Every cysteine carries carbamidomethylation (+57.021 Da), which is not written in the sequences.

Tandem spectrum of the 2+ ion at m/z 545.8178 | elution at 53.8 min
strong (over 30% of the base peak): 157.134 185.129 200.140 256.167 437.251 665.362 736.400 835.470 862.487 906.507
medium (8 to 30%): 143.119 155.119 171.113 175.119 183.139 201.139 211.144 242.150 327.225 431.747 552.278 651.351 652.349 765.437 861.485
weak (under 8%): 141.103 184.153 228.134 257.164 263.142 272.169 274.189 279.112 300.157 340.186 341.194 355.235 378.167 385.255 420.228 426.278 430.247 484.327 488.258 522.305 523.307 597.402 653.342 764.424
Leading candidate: ALAVALDYVR
Estimated probability: 99%
Other contenders: none in contention
Mods: none; Formula: C50H83N13O14; Calculated monoisotopic mass: 1089.6182 Da; Precursor error: +2.6 ppm; Matched intensity: 65%; Backbone bonds with an ion: 8 of 9; Source protein: enoyl-CoA hydratase (fadB, Q578S1); Residues: 486-495; Observed mass: 1089.621 Da; Residues whose order the peaks leave open: A1-L2
Annotation: int(AV-28) 143.119 | a(2) 157.134 | int(AV) 171.113 | y(1) 175.119 | b(2) 185.129 | int(AVA) 242.150 | b(3) 256.167 | y(2)-17 257.164 | int(YV) 263.142 | y(2) 274.189 | int(ALD) 300.157 | b(4) 355.235 | int(DYV) 378.167 | y(3)-17 420.228 | y(3) 437.251 | y(4) 552.278 | y(5) 665.362 | y(6) 736.400 | y(7) 835.470 | y(8) 906.507

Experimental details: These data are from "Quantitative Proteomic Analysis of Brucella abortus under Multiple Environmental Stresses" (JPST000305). The sample comes from Brucella abortus. The enzyme used for digestion was trypsin. MS used: Q Exactive.